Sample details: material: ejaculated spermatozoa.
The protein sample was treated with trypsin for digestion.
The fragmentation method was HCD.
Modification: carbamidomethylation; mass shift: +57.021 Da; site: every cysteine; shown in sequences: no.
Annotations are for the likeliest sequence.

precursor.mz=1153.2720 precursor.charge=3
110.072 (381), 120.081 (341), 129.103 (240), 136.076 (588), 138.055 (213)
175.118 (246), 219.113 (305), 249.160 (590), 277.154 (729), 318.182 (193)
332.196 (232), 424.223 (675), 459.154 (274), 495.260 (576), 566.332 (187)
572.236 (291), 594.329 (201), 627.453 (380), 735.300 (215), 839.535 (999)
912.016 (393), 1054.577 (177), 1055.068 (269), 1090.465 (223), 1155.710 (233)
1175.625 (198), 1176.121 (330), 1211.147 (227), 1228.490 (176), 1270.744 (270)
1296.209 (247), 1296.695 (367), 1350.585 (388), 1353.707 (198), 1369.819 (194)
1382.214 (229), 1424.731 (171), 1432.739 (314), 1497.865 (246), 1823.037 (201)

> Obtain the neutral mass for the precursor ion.
3456.794 Da, the result of (m/z minus 1.00728) times 3.

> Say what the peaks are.
120.081 is imm F, 136.076 is imm Y, 175.118 is y1, 219.113 is int. FA, 249.160 is a2, 277.154 is b2, 318.182 is int. FAV, 332.196 is int. LFA, 424.223 is b3, 495.260 is b4, 566.332 is a5, 594.329 is b5, 627.453 is y5, 839.535 is y7, 912.016 is y16++, 1054.577 is y19++, 1155.710 is y10, 1175.625 is y21++, 1176.121 is y21++ iso1, 1211.147 is y22++, 1270.744 is y11, 1296.209 is y24++, 1353.707 is y25++, 1369.819 is y12, 1382.214 is y26++, 1432.739 is y27++, 1497.865 is y13, 1823.037 is y16

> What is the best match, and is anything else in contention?
YLFAVTGN[+0.9840]GLANQGNNPEVQVDTSKPDILILR
Confidence: 0.90

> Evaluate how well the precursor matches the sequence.
The calculated m/z is 1153.2702, so the error is +1.5 ppm.

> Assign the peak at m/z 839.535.
The annotation at m/z 839.535 is y7, which stands for the last 7 residues (PDILILR), charge 1+.